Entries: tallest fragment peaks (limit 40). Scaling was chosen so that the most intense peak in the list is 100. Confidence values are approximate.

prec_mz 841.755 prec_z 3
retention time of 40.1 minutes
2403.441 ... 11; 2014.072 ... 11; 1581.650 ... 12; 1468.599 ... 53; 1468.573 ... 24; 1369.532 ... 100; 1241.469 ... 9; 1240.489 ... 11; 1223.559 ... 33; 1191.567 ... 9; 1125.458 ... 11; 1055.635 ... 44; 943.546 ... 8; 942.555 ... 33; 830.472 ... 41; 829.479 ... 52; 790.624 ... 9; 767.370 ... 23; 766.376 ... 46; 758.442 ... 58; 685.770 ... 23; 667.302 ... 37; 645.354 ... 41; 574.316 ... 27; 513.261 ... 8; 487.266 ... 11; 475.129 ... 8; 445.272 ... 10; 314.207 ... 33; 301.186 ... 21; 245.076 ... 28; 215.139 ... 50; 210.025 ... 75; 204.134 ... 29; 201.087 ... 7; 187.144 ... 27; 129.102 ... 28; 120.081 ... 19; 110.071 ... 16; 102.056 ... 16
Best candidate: HLTDEAVDDEDEVLLALAEQLGK (99%)
Modifications: none
Share of listed intensity explained: 66%
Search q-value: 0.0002
Annotation:
2403.441 ... 11 unassigned; 2014.072 ... 11 unassigned; 1581.650 ... 12 unassigned; 1468.599 ... 53 b13; 1468.573 ... 24 unassigned; 1369.532 ... 100 b12; 1241.469 ... 9 unassigned; 1240.489 ... 11 b11; 1223.559 ... 33 unassigned; 1191.567 ... 9 unassigned; 1125.458 ... 11 b10; 1055.635 ... 44 y10; 943.546 ... 8 unassigned; 942.555 ... 33 y9; 830.472 ... 41 unassigned; 829.479 ... 52 y8; 790.624 ... 9 unassigned; 767.370 ... 23 unassigned; 766.376 ... 46 b7; 758.442 ... 58 y7; 685.770 ... 23 unassigned; 667.302 ... 37 b6; 645.354 ... 41 y6; 574.316 ... 27 y5; 513.261 ... 8 unassigned; 487.266 ... 11 unassigned; 475.129 ... 8 internal DDED; 445.272 ... 10 y4; 314.207 ... 33 unassigned; 301.186 ... 21 unassigned; 245.076 ... 28 internal DE; 215.139 ... 50 internal LT; 210.025 ... 75 unassigned; 204.134 ... 29 y2; 201.087 ... 7 internal EA; 187.144 ... 27 internal LT-CO; 129.102 ... 28 y1-H2O; 120.081 ... 19 unassigned; 110.071 ... 16 imm. H; 102.056 ... 16 imm. E

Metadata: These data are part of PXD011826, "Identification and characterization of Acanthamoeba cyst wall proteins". Taxon: Acanthamoeba castellanii str. Neff. The sample: strain: Neff; material: purified mature cyst walls. The enzyme used for digestion was trypsin.